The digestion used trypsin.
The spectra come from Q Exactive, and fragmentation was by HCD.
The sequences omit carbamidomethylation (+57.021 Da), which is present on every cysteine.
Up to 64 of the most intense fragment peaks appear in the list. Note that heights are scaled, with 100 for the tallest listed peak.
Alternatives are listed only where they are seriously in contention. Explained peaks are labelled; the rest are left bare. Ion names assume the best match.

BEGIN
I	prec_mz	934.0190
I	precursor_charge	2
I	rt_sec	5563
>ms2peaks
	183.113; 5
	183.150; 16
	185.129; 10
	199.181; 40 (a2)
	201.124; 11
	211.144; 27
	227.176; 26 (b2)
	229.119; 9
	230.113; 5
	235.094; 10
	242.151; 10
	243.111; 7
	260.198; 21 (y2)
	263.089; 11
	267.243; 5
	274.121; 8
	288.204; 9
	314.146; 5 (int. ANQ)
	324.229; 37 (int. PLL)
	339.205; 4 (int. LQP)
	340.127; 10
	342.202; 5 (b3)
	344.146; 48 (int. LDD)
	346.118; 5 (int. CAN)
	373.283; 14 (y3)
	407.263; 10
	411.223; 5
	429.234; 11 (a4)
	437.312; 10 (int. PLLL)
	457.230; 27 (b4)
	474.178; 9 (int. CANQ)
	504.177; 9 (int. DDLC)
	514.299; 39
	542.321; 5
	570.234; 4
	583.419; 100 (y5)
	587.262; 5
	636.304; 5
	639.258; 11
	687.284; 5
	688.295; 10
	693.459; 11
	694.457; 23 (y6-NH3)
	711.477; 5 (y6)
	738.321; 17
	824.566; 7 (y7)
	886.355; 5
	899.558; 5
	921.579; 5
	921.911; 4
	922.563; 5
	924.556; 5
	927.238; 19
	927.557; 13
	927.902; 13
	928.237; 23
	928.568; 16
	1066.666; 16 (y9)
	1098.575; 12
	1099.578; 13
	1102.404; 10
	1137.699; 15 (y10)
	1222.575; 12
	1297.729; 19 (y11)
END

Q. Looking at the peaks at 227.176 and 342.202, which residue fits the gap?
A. For a gap of 115.026, the match is aspartate (D), with residue mass 115.027.

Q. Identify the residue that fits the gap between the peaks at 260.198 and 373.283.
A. Observed difference: 113.085. Matching residue: leucine or isoleucine (L/I). Residue mass: 113.084.

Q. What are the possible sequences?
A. ILDDLCANQLQPLLLK
Confidence: high

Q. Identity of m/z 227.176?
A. Ion: b2. m/z: 227.176. Corresponds to the first 2 residues (IL), charge 1+.

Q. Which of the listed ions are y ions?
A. y2, y3, y5, y6, y7, y9, y10 and y11.

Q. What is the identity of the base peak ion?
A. You are looking at y5 at m/z 583.419, which corresponds to the last 5 residues (PLLLK), charge 1+.

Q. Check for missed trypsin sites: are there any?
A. Missed sites: 0.